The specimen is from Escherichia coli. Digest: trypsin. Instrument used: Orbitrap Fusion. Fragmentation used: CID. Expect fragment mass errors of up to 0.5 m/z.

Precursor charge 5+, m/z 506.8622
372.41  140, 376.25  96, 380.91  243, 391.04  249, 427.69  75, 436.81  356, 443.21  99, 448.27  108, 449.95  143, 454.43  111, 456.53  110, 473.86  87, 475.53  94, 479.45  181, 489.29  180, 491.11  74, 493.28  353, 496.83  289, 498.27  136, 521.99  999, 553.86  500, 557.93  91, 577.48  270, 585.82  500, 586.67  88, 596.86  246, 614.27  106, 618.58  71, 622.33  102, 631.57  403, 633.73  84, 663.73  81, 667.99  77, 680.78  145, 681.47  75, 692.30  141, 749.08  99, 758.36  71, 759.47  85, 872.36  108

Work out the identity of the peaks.
* 376.25 = y1 +K[TMT6plex]
* 758.36 = y5
* 521.99 = y8++ +GLN
* 585.82 = y9++ +Q
* 553.86 = y13+++
* 596.86 = y14+++ +E
* 614.27 = b5
* 372.41 = b6++ +E
* 557.93 = b9++ +EIE
* 631.57 = b10++ +F
* 680.78 = b11++ +V
* 622.33 = b10-H2O++
* 436.81 = b7++ or y6++
* 493.28 = b8++ or y7++
* 872.36 = b7 or y6

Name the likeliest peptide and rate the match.
VHTFEEEIEFVQGLNHSTGK[TMT6plex]
Match confidence: confident
Close rivals: none found

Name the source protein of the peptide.
Glycerophosphodiester phosphodiesterase, periplasmic (glpQ, P09394), residues 145 to 164.

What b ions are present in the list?
b5, b6, b9, b10 and b11.

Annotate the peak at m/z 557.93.
Ion b9++ is the peak at m/z 557.93: the first 9 residues (VHTFEEEIE), charge 2+.

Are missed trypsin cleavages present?
Count: 0.